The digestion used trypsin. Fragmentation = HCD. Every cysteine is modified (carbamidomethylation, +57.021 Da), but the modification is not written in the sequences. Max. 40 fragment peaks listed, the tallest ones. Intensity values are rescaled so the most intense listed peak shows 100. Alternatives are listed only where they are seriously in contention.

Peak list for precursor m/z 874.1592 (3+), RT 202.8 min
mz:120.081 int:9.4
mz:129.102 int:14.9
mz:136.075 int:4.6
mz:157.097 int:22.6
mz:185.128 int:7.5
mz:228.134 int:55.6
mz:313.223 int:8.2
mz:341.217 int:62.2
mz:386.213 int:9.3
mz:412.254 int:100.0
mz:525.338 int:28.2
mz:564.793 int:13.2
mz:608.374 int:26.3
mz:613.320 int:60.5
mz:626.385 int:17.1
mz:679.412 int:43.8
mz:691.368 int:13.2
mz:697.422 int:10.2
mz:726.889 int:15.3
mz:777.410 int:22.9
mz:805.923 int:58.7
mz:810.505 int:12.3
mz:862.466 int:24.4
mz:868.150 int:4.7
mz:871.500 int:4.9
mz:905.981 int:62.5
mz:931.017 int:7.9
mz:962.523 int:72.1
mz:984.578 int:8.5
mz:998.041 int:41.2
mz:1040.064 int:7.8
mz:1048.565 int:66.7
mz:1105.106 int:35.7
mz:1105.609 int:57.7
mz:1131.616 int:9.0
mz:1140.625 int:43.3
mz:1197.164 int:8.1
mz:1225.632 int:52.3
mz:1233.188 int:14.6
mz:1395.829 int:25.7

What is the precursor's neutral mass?
The neutral mass is 2619.456 Da, from (m/z − 1.00728) × 3.

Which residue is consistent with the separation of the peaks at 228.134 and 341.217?
The gap is 113.083, which matches leucine or isoleucine (L/I), residue mass 113.084.

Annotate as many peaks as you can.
[(412.254, "b4"), (962.523, "y20 2+"), (1048.565, "y22 2+"), (905.981, "y19 2+"), (341.217, "b3"), (613.320, "y13 2+"), (805.923, "y17 2+"), (1105.609, "y23 2+ isotope"), (228.134, "b2"), (1225.632, "y13"), (679.412, "b7-H2O"), (1140.625, "y24 2+"), (998.041, "y21 2+"), (1105.106, "y23 2+"), (525.338, "b5"), (608.374, "b6-H2O"), (1395.829, "b14"), (862.466, "y18 2+"), (777.410, "y16 2+"), (157.097, "b1"), (626.385, "b6"), (726.889, "y15 2+"), (129.102, "a1"), (691.368, "y14 2+"), (564.793, "y12 2+"), (810.505, "b8"), (697.422, "b7"), (386.213, "internal GTAR"), (1131.616, "y24-H2O 2+"), (313.223, "a3"), (1197.164, "y25 2+"), (185.128, "internal AL"), (868.150, "precursor-H2O 3+")]

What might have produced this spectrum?
[Carbamyl]-IALALTAISLGTARPPPSMSAAGLAAR (firm)

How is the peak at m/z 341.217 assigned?
Ion b3 is the peak at m/z 341.217: the first 3 residues (IAL), charge 1+.

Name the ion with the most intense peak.
That peak, m/z 412.254, is b4: the first 4 residues (IALA), charge 1+.